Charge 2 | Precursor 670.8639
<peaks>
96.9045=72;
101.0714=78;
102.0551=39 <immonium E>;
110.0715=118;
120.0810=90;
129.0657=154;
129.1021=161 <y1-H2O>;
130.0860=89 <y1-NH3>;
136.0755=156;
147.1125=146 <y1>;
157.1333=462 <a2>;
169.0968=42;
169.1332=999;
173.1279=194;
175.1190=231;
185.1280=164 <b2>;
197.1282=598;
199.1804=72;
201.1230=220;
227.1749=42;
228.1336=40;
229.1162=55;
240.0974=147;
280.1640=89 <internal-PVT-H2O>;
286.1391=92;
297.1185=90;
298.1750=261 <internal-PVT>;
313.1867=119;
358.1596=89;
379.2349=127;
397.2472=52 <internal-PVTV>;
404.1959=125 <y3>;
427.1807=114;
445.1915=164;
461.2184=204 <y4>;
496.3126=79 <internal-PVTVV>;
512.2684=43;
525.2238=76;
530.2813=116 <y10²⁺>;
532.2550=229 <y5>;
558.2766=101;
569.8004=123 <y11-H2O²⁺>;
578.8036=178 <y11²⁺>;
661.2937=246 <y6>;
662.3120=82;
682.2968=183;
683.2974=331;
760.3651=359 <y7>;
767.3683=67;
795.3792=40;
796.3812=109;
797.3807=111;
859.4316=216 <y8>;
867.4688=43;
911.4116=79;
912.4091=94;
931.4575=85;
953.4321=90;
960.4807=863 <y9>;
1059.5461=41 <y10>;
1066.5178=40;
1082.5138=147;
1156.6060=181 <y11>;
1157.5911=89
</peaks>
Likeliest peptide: AIPVTVVEAGPC(cam)K
P(correct): 99%
Chemical formula: C59H101N15O18S; Theoretical neutral mass: 1339.7170 Da; Mass error: -2.8 ppm; Intensity explained: 43%; Cleavages seen: 10 of 12; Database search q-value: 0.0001; Neutral mass: 1339.713 Da; Order taken from the database: A1-I2, P11-C12

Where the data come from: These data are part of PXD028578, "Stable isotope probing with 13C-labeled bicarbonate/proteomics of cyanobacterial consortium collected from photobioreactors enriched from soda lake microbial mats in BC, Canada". Stable isotope probing with 13C-bicarbonate combined with metaproteomics was used to follow carbon transfer from the cyanobacterium Candidatus Phormidium alkaliphilum to heterotrophic members of an alkaliphilic soda-lake consortium. Cultures from a stirred photobioreactor received 2% 13C bicarbonate under a 16:8 h light:dark cycle. Samples were taken initially and at the end of each day and night over two days. Experimental condition: organism: cyanobacterial consortium (Candidatus Phormidium alkaliphilum with heterotrophic bacteria); material: cell pellet; treatment: 13C-bicarbonate (2% 13C); setting: stirred photobioreactor, 16:8 h light:dark. The proteins had been digested by trypsin. Acquisition details: instrument Q Exactive, fragmentation HCD.